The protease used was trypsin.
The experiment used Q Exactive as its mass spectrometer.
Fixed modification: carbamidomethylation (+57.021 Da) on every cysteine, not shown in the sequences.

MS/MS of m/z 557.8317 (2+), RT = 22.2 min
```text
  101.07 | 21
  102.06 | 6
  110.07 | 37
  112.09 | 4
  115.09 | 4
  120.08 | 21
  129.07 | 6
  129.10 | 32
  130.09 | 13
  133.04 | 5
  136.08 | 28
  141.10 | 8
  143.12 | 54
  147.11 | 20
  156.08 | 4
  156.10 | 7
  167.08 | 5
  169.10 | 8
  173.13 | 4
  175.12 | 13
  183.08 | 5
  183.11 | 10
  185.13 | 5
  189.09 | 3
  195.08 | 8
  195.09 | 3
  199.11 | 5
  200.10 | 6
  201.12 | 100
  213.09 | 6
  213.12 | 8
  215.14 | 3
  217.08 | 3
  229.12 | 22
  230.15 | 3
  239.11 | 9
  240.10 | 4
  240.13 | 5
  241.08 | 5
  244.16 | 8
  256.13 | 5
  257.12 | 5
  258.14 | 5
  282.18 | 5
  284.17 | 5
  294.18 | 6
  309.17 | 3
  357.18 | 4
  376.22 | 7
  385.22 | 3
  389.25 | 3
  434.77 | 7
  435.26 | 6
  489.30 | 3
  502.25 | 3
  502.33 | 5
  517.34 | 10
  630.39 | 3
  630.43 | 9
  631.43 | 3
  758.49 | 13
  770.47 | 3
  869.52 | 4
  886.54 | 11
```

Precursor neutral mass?
The expression (m/z − 1.00728) × 2 evaluates to 1113.649 Da.

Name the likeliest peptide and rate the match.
{"DIQQLTLRK": "99%"}

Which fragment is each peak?
a2 at 201.12, y1-H2O at 129.10, b2 at 229.12, immonium Q at 101.07, y1 at 147.11, y6 at 758.49, y1-NH3 at 130.09, y7 at 886.54, y4 at 517.34, y5 at 630.43, y7-H2O²⁺ at 434.77, y7-NH3²⁺ at 435.26, b3 at 357.18, y7-NH3 at 869.52, immonium R-NH3 at 112.09